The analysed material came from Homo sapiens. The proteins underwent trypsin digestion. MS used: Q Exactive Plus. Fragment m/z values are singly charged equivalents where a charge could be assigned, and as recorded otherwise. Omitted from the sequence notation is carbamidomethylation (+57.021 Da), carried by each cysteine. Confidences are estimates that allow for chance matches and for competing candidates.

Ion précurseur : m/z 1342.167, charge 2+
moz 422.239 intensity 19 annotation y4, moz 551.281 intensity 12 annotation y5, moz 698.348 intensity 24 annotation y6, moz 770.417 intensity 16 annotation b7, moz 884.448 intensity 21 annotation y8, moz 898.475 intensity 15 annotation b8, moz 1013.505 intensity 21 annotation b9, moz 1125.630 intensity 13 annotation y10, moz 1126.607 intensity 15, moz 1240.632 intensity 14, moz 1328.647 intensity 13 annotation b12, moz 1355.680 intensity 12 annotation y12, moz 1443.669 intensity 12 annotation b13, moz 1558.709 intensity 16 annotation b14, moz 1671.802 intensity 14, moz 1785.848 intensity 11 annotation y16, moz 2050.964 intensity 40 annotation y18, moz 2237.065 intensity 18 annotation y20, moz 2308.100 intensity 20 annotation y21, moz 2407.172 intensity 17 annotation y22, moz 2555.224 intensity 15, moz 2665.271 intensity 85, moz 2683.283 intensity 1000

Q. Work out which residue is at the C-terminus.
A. Lysine (K)

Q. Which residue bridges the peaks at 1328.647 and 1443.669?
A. Observed 115.022, residue mass 115.027, matched to aspartate (D).

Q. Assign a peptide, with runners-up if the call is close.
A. IYVASVHQDLSDDDIKSVFEAFGK
Estimated probability: 99%

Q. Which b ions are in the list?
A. b7, b8, b9, b12, b13 and b14.

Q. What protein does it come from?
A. Poly(U)-binding-splicing factor PUF60 (PUF60, Q9UHX1), residues 228 to 251.

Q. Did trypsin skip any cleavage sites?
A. 1, C-terminal to K16.